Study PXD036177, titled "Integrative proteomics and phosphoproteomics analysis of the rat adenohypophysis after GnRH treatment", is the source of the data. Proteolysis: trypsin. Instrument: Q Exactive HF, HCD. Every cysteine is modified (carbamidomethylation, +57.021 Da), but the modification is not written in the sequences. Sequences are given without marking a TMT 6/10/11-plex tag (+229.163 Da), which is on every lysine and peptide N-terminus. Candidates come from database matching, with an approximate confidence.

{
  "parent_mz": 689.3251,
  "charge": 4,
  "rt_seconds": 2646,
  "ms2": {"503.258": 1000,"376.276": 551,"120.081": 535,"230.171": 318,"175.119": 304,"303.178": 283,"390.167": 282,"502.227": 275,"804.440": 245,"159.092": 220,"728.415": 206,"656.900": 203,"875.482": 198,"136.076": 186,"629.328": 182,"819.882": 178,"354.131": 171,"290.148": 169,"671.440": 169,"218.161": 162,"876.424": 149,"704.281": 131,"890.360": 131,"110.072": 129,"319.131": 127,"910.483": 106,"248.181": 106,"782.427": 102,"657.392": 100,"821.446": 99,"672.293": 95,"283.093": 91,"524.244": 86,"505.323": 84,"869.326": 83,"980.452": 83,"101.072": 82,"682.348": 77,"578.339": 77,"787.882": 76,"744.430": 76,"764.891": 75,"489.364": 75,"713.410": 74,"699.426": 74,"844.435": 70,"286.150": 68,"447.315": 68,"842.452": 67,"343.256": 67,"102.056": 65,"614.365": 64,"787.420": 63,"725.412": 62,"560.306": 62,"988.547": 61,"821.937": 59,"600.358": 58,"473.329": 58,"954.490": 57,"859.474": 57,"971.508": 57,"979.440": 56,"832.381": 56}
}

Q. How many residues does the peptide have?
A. Length: 21 residues.

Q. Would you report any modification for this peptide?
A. Yes, this peptide carries oxidation on M10.

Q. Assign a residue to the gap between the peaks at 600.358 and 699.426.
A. Here the gap is 99.068, a match for valine (V) with its residue mass of 99.068.

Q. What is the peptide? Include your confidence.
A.
1. LQEVPHEGPM(ox)CDLLWSDPDDR - 99%

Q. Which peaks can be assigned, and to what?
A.
101.072 immonium Q
102.056 immonium E
110.072 immonium H
159.092 immonium W
175.119 y1
230.171 cleaved tag
290.148 y2
343.256 b1
502.227 y4
560.306 b8²⁺
600.358 b3
682.348 b10²⁺
699.426 b4
704.281 y6
819.882 b12²⁺
876.424 b13²⁺
890.360 y7

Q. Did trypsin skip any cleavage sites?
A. No.

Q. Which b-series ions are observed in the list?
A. b1, b3, b4, b8, b10, b12 and b13.

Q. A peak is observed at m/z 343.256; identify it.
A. For m/z 343.256, the assignment is b1: the first residue (L), charge 1+.

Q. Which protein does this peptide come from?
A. Serine/threonine-protein phosphatase 2A catalytic subunit alpha isoform (Ppp2ca, P63331), residues 186 to 206; the same sequence is also encoded elsewhere (other genes: 2).